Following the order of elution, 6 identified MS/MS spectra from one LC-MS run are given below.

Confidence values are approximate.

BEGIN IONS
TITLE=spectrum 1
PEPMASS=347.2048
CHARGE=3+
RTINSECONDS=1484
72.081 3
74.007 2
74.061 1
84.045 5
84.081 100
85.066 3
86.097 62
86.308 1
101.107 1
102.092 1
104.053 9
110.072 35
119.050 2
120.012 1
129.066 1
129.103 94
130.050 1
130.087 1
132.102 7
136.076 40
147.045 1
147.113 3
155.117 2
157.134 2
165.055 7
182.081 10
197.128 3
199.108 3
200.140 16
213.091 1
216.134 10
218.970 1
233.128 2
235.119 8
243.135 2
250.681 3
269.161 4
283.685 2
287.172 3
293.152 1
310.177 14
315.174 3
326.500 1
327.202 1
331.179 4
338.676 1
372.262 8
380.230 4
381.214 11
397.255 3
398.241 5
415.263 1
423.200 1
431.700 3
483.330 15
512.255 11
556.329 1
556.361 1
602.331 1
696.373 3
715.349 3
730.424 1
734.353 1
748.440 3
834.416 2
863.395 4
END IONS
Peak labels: 84.08 imm K-NH3 | 86.10 imm L/I | 101.11 a_1 | 104.05 imm M | 136.08 imm Y | 182.08 y_1 | 199.11 b_2-NH3 | 216.13 b_2 | 269.16 SKA-H2O internal | 287.17 SKA internal | 293.15 y_2-NH3 | 310.18 y_2 | 327.20 b_3-NH3 | 331.18 MAK internal | 381.21 y_3 | 397.26 b_4-H2O | 398.24 b_4-NH3 | 415.26 b_4 | 512.26 y_4 | 696.37 y_6 | 730.42 b_7
Leading candidate: KSKAIMAKY (firm, 99%)

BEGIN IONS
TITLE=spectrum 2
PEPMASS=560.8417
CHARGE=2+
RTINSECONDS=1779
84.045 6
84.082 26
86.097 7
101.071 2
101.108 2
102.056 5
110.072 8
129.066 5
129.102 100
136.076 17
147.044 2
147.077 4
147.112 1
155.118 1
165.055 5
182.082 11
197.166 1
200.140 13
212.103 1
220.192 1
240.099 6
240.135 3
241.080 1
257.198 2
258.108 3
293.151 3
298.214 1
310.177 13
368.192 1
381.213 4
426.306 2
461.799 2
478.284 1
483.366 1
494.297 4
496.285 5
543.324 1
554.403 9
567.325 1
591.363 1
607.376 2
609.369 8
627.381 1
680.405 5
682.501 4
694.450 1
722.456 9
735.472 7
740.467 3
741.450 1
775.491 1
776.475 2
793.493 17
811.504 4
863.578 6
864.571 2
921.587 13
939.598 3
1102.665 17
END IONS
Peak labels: 84.05 imm E-H2O | 84.08 imm K-NH3 | 86.10 imm L/I | 101.07 imm Q | 101.11 imm K | 102.06 a_1 | 136.08 imm Y | 182.08 y_1 | 200.14 AK internal | 240.10 b_2-H2O | 241.08 b_2-NH3 | 257.20 KK internal | 258.11 b_2 | 293.15 y_2-NH3 | 298.21 ILA internal | 310.18 y_2 | 368.19 b_3-H2O | 381.21 y_3 | 426.31 KILA internal | 483.37 KKIL internal | 494.30 y_4 | 496.29 b_4-H2O | 607.38 y_5 | 609.37 b_5-H2O | 627.38 b_5 | 722.46 b_6-H2O | 735.47 y_6 | 740.47 b_6 | 793.49 b_7-H2O | 811.50 b_7 | 863.58 y_7 | 921.59 b_8-H2O | 939.60 b_8
Leading candidate: EQKKILAKY (firm, 99%)

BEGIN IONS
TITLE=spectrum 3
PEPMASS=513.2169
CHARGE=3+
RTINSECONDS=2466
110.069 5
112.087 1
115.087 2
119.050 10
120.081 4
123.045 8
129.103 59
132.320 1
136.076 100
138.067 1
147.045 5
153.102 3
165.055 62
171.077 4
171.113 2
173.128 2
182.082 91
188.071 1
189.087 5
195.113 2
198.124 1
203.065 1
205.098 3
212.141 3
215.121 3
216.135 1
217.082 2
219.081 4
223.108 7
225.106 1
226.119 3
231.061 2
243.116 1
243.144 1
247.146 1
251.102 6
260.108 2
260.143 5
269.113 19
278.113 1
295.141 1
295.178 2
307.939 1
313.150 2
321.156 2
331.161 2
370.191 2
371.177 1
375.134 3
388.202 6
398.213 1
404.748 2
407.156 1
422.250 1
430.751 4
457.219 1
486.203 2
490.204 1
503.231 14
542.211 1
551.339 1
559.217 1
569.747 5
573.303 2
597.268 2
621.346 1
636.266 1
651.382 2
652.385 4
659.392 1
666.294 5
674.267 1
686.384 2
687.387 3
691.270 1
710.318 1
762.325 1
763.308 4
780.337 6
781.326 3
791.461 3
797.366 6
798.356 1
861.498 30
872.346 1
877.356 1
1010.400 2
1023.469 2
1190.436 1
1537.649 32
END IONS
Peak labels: 136.08 imm Y | 182.08 y_1 | 203.07 DD-CO internal | 219.08 MS internal | 231.06 DD internal | 243.12 b_2-NH3 | 243.14 NK internal | 251.10 y_2-H2O | 260.11 MQ internal | 260.14 b_2 | 269.11 y_2 | 278.11 YN internal | 370.19 b_3-H2O | 371.18 b_3-NH3 | 375.13 MQD internal | 388.20 b_3 | 407.16 QDY internal | 486.20 b_4-NH3 | 503.23 b_4 | 569.75 b_9^2 | 666.29 b_5 | 762.33 b_6-H2O | 763.31 b_6-NH3 | 780.34 b_6 | 872.35 y_7 | 1023.47 b_8
Leading candidate: KMQDYNKDDMSY (firm, 99%)

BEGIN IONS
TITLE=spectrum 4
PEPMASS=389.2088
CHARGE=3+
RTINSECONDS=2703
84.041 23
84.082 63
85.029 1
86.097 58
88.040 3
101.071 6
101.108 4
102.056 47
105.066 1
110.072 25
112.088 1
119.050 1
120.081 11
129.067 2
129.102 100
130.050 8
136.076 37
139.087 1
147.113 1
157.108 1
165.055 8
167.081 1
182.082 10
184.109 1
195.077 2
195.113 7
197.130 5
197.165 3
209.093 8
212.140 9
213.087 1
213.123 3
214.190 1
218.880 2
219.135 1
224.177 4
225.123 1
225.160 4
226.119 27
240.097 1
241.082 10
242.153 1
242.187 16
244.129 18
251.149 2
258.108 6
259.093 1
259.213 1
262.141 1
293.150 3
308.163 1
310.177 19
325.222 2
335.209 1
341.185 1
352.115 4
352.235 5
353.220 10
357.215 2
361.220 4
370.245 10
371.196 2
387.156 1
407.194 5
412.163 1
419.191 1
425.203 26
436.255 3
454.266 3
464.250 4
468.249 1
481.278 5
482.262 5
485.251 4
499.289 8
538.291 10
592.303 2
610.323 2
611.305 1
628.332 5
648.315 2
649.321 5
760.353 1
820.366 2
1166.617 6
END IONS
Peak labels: 84.08 imm K-NH3 | 86.10 imm L/I | 88.04 imm D | 101.07 imm Q | 101.11 a_1 | 102.06 imm E | 136.08 imm Y | 182.08 y_1 | 214.19 a_2 | 224.18 b_2-H2O | 225.16 b_2-NH3 | 242.19 b_2 | 293.15 y_2-NH3 | 310.18 y_2 | 352.24 b_3-H2O | 353.22 b_3-NH3 | 357.22 LDK internal | 370.25 b_3 | 371.20 LQE internal | 407.19 y_3-H2O | 425.20 y_3 | 481.28 b_4-H2O | 482.26 b_4-NH3 | 499.29 b_4 | 538.29 y_4 | 610.32 b_5-H2O | 611.31 b_5-NH3 | 628.33 b_5 | 649.32 y_5-H2O
Leading candidate: KLQEELDKY (firm, 99%)

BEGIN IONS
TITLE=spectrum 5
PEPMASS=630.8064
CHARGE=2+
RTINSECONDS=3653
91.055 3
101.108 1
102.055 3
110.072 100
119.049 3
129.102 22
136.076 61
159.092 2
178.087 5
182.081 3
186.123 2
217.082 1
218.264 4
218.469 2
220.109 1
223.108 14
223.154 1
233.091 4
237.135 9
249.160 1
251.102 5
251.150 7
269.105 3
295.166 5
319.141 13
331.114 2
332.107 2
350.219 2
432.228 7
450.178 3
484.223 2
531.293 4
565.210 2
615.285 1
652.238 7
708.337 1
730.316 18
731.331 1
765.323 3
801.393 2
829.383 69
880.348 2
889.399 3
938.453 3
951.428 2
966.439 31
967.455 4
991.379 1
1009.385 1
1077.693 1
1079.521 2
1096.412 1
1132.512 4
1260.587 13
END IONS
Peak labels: 101.11 a_1 | 102.06 imm E | 110.07 imm H | 136.08 imm Y | 159.09 imm W | 182.08 y_1 | 186.12 b_2 | 223.15 HL-CO internal | 237.14 VH internal | 251.15 HL internal | 295.17 y_2 | 350.22 VHL internal | 432.23 y_3 | 531.29 y_4 | 615.29 b_6 | 730.32 b_7 | 801.39 a_8 | 829.38 b_8 | 889.40 y_8 | 938.45 a_9 | 966.44 b_9 | 1079.52 b_10 | 1132.51 y_10
Leading candidate: KGWGGEDVHLY (firm, 99%)

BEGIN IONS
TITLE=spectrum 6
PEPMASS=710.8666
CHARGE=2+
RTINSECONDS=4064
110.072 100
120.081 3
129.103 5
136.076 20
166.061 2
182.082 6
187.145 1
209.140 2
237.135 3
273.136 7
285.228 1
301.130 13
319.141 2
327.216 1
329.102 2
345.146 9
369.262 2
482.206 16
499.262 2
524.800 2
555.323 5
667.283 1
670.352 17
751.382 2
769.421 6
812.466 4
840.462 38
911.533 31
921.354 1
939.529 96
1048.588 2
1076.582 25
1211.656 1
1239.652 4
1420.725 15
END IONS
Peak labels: 110.07 imm H | 136.08 imm Y | 182.08 y_1 | 209.14 VH-CO internal | 237.14 VH internal | 273.14 HY-CO internal | 301.13 HY internal | 327.22 b_3 | 345.15 y_2 | 369.26 VRL internal | 482.21 y_3 | 555.32 b_5 | 670.35 b_6 | 751.38 y_6 | 769.42 b_7 | 812.47 a_8 | 840.46 b_8 | 911.53 a_9 | 939.53 b_9 | 1048.59 a_10 | 1076.58 b_10 | 1211.66 a_11 | 1239.65 b_11 | 1420.73 prec
Leading candidate: AVRLDDVAVHYY (firm, 99%)

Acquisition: The origin of the sample is Homo sapiens. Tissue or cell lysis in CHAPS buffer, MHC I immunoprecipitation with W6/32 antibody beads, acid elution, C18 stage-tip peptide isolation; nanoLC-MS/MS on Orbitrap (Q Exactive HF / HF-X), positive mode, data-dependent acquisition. Sample details: extract: MHC class I immunoprecipitated peptides. These are peptides measured without any protease digest.